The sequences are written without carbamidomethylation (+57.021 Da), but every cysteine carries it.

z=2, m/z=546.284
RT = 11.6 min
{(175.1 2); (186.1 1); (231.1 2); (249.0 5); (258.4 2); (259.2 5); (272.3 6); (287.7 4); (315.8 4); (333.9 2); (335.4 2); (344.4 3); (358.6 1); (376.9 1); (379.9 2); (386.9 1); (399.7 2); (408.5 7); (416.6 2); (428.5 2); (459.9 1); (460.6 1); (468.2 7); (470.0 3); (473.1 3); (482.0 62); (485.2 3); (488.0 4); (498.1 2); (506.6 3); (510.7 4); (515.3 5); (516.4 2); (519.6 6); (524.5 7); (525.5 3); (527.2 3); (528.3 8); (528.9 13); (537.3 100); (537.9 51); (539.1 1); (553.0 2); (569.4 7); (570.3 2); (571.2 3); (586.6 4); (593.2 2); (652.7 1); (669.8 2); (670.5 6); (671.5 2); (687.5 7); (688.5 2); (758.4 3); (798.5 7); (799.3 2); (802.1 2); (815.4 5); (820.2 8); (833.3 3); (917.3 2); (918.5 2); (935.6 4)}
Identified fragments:
- y2, 272.3
- y4, 485.2
- y6, 687.5
- y6++, 344.4
- y7, 758.4
- y8, 815.4
- y9++, 482.0
- b8, 820.2
- y4-NH3, 468.2
- y5-NH3, 569.4
- y6-NH3, 670.5
- y8-NH3, 798.5
- b2-H2O, 259.2
- p-H2O++, 537.3
- y5-NH3 13C, 570.3
- y6-NH3 13C, 671.5
- y6 13C, 688.5
- y8-NH3 13C, 799.3
Interpretation: EFGATTGRPR (0.99)
Mods: none; Explained intensity: 55%; Protein: Adenylosuccinate synthetase (purA, B2UPQ6); Protein positions: 294-303; Precursor neutral mass: 1090.553 Da

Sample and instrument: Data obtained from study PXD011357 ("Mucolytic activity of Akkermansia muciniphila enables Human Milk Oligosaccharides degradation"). The biological material was derived from Akkermansia muciniphila ATCC BAA-835. Sample conditions: strain: Muc T (ATCC BAA-835); material: cells; genotype: wild type; medium: basal medium with 0.5% purified mucin; time: 15 h. Protease used: trypsin. Fragment spectra were generated by CID and measured on LTQ Orbitrap. Low-resolution MS/MS; allow 0.5 m/z on fragment masses.